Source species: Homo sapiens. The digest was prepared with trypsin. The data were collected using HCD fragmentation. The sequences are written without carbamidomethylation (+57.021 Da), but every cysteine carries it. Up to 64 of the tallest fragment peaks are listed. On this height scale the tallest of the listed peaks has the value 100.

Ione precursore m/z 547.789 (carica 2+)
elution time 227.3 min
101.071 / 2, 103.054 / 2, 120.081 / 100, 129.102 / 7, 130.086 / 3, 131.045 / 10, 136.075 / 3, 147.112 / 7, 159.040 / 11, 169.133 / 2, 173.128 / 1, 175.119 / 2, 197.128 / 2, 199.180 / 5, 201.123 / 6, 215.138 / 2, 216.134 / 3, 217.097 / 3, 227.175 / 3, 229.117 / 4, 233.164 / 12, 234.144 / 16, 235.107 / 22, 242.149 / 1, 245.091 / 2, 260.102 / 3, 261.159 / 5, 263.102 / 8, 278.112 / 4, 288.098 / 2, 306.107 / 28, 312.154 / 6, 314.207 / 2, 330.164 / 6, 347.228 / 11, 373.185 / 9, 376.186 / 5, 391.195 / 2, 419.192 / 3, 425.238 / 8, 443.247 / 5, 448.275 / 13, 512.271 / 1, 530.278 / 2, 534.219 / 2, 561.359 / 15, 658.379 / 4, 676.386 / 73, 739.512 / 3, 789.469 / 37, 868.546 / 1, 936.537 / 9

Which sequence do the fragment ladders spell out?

The uncharged mass of the precursor at m/z 547.789 (2+) is 1093.563 Da.

From the C-terminus, the y series, with water plus one proton (19.018) as its origin:
y1 147.112: +128.094 = K
y2 234.144: +87.032 = S
y3 347.228: +113.084 = L/I
y4 448.275: +101.047 = T
y5 561.359: +113.084 = L/I
y6 676.386: +115.027 = D
y7 789.469: +113.083 = L/I
y8 936.537: +147.068 = F
From the last y ion up to MH+: 158.03 = D with the terminal +43.01

b series read N-terminus first; origin at a proton (1.007):
b1 159.040: +158.033 = D with the terminal +43.01
b2 306.107: +147.067 = F
b3 419.192: +113.085 = L/I
b4 534.219: +115.027 = D

The peptide comes out as [Carbamyl]-DFIDLTLSK, calculated mass 1093.566 Da. Caveat: nothing in these steps tells L from I.

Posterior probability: 99%
Peak labels:
F immonium	120.081
y1-H2O+	129.102
y1-NH3+	130.086
a1+	131.045
y1+	147.112
b1+	159.040
int(LS-CO)	173.128
int(LT-H2O)	197.128
int(LS)	201.123
int(LT)	215.138
y2-H2O+	216.134
int(ID)	229.117
int(FI-CO)	233.164
y2+	234.144
int(FI)	261.159
a2+	278.112
b2-H2O+	288.098
b2+	306.107
int(DLT-H2O)	312.154
int(DLT)	330.164
y3+	347.228
int(FID)	376.186
a3+	391.195
b3+	419.192
int(IDLT)	443.247
y4+	448.275
b4+	534.219
y5+	561.359
y6-H2O+	658.379
y6+	676.386
y7+	789.469
y8+	936.537